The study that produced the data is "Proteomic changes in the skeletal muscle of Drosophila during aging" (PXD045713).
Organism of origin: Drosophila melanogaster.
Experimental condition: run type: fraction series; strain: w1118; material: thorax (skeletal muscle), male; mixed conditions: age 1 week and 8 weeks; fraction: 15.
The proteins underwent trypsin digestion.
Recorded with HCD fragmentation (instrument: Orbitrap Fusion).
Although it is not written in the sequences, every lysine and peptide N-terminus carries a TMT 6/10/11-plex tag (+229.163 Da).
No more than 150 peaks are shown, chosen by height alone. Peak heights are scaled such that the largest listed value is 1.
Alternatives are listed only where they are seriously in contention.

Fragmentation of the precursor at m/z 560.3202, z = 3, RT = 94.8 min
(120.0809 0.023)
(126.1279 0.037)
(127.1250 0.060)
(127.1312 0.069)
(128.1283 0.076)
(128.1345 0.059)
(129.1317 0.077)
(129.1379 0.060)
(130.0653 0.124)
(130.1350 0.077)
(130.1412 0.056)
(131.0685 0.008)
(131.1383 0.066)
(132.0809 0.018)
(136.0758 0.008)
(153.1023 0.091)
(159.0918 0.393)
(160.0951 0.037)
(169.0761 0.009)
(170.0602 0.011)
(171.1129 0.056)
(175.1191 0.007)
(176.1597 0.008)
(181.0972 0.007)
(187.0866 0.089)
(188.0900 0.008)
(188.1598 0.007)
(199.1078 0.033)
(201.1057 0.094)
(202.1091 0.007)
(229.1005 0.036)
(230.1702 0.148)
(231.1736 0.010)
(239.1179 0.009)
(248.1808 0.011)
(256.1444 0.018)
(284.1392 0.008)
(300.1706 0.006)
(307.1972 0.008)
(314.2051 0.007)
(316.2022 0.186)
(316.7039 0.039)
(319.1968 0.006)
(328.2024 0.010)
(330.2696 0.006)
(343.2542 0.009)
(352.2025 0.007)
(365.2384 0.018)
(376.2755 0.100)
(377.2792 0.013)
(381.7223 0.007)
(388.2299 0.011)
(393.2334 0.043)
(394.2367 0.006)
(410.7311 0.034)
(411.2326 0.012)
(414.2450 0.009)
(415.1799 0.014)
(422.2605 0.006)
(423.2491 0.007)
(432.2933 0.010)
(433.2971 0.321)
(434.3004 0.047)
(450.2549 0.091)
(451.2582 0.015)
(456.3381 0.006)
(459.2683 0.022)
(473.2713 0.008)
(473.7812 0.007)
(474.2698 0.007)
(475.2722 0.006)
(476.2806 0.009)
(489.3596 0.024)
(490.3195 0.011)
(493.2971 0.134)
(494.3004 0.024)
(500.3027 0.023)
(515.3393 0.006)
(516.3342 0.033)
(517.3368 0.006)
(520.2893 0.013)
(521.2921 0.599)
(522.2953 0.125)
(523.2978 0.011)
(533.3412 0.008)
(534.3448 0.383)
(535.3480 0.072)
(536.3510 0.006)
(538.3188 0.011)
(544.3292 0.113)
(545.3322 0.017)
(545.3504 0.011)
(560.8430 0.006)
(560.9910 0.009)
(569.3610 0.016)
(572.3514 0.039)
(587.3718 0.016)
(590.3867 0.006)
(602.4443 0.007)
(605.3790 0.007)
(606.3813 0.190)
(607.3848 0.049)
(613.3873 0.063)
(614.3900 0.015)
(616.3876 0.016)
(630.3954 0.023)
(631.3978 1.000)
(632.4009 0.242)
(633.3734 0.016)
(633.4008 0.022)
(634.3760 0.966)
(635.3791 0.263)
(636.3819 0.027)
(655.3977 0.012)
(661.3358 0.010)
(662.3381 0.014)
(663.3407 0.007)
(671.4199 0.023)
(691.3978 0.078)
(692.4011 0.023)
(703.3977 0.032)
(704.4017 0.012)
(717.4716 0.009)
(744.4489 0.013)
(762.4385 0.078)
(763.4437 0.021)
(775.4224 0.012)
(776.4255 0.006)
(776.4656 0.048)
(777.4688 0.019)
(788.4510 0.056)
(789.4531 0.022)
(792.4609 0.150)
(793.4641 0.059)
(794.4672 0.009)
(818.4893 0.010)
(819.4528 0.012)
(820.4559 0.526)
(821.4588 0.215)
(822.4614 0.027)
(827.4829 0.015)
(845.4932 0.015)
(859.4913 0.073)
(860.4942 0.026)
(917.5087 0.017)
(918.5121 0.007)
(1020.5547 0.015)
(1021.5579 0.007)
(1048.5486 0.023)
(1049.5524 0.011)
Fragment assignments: 376.28 -> y1 +K, 433.30 -> y2 +G, 534.34 -> y3 +T, 631.40 -> y4 +P, 316.20 -> y4++, 762.44 -> y5 +M, 381.72 -> y5++, 859.49 -> y6 +P, 393.23 -> b1 +Y, 450.25 -> b2 +G, 521.29 -> b3 +A, 634.38 -> b4 +I, 820.46 -> b5 +W, 917.51 -> b6 +P, 1048.55 -> b7 +M, 516.33 -> y3-H2O, 613.39 -> y4-H2O, 307.20 -> y4-H2O++, 365.24 -> a1, 422.26 -> a2, 493.30 -> a3, 606.38 -> a4, 792.46 -> a5, 1020.55 -> a7, 171.11 -> PT-CO internal, 181.10 -> PT-H2O internal, 199.11 -> PT internal, 201.11 -> PM-CO internal, 229.10 -> PM internal, 256.14 -> WP-CO internal, 284.14 -> WP internal, 300.17 -> IW internal, 415.18 -> WPM internal, 136.08 -> imm. Y, 159.09 -> imm. W, 230.17 -> cleaved tag, 126.13 -> reporter ion, 127.13 -> reporter ion, 127.13 -> reporter ion, 128.13 -> reporter ion, 128.13 -> reporter ion, 129.13 -> reporter ion, 129.14 -> reporter ion, 130.14 -> reporter ion, 130.14 -> reporter ion, 131.14 -> reporter ion, 160.10 -> imm. W isotope, 202.11 -> PM-CO internal isotope, 231.17 -> cleaved tag isotope, 316.70 -> y4++ isotope, 377.28 -> y1 isotope, 394.24 -> b1 isotope, 434.30 -> y2 isotope, 451.26 -> b2 isotope, 494.30 -> a3 isotope, 517.34 -> y3-H2O isotope, 522.30 -> b3 isotope, 523.30 -> b3 2nd isotope, 535.35 -> y3 isotope, 536.35 -> y3 2nd isotope, 607.38 -> a4 isotope, 614.39 -> y4-H2O isotope, 632.40 -> y4 isotope, 633.40 -> y4 2nd isotope, 635.38 -> b4 isotope, 636.38 -> b4 2nd isotope, 763.44 -> y5 isotope, 793.46 -> a5 isotope, 794.47 -> a5 2nd isotope, 821.46 -> b5 isotope, 822.46 -> b5 2nd isotope, 860.49 -> y6 isotope, 918.51 -> b6 isotope, 1021.56 -> a7 isotope, 1049.55 -> b7 isotope
Call: YGAIWPMPTGK (confidence 0.99)
Theoretical neutral mass: 1677.9318 Da | Share of listed intensity explained: 84% | Cleavages seen: 10 of 10 | Source protein: beta-N-acetylhexosaminidase (Hexo2, Q9W3C4) | Protein positions: 90-100 | Organism: Drosophila melanogaster